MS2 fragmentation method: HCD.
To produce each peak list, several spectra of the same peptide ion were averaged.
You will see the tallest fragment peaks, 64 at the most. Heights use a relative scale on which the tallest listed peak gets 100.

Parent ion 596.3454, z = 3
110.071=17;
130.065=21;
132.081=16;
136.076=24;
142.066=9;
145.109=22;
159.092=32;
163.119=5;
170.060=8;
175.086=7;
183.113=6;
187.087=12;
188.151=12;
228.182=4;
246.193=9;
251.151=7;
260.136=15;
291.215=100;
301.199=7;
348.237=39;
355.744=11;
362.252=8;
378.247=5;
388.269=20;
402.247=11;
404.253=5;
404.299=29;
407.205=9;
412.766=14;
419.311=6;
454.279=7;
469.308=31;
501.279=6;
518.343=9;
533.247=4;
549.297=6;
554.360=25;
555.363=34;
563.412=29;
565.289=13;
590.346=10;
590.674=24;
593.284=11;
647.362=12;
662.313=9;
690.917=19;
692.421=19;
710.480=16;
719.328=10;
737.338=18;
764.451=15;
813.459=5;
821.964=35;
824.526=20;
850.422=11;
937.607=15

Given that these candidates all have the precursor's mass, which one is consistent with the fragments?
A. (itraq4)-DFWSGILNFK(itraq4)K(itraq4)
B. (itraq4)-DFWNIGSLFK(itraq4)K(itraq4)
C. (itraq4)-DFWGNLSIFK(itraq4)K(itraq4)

It is A, (itraq4)-DFWSGILNFK(itraq4)K(itraq4). The b and y ions that match come to 16 for A, 9 for B and 9 for C.

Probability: 99%
Fragment ions: 291.215 [y(1)] | 563.412 [y(2)] | 710.480 [y(3)] | 355.744 [y(3)++] | 824.526 [y(4)] | 412.766 [y(4)++] | 937.607 [y(5)] | 469.308 [y(5)++] | 554.360 [y(7)++] | 690.917 [y(9)++] | 764.451 [y(10)++] | 260.136 [b(1)] | 407.205 [b(2)] | 593.284 [b(3)] | 737.338 [b(5)] | 850.422 [b(6)] | 404.253 [y(4)-NH3++] | 719.328 [b(5)-H2O] | 565.289 [a(3)] | 590.346 [parent-H2O+++] | 590.674 [parent-NH3+++] | 159.092 [immonium W] | 145.109 [cleaved tag]